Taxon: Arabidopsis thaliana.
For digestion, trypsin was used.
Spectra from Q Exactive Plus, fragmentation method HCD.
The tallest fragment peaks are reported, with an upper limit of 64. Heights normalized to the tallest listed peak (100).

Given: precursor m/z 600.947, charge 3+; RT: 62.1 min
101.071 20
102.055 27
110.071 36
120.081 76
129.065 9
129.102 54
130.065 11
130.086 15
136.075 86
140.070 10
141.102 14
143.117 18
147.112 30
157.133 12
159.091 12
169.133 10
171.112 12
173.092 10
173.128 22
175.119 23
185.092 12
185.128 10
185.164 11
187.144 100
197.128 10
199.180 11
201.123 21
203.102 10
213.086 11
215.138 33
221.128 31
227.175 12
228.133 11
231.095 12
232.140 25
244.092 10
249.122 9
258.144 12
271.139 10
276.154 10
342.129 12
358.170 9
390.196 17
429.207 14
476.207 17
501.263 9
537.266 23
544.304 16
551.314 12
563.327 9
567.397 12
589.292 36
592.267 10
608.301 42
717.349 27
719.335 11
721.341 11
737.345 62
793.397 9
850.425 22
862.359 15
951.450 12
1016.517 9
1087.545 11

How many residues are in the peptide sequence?
Number of residues: 14.

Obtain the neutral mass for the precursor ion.
By the relation M = (m/z − 1.00728) × 3, M is 1799.819 Da.

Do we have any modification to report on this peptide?
Yes, it is modified: a diglycine remnant of ubiquitin on K5.

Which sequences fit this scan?
ETEYK(+114.04)DALEAFNEK [high, 99%]

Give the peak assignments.
m/z 136.075: imm Y
m/z 120.081: imm F
m/z 737.345: y6
m/z 129.102: y1-H2O
m/z 608.301: y5
m/z 147.112: y1
m/z 102.055: a1
m/z 537.266: y4
m/z 850.425: y7
m/z 476.207: b7 2+
m/z 390.196: y3
m/z 130.086: y1-NH3
m/z 862.359: b6-H2O
m/z 429.207: int. K(+114.04)DA
m/z 342.129: b3-H2O
m/z 231.095: b2
m/z 258.144: y2-H2O
m/z 213.086: b2-H2O
m/z 130.065: y2-NH3 2+
m/z 721.341: y11 2+
m/z 719.335: y6-H2O
m/z 203.102: a2
m/z 592.267: int. YK(+114.04)DA
m/z 276.154: y2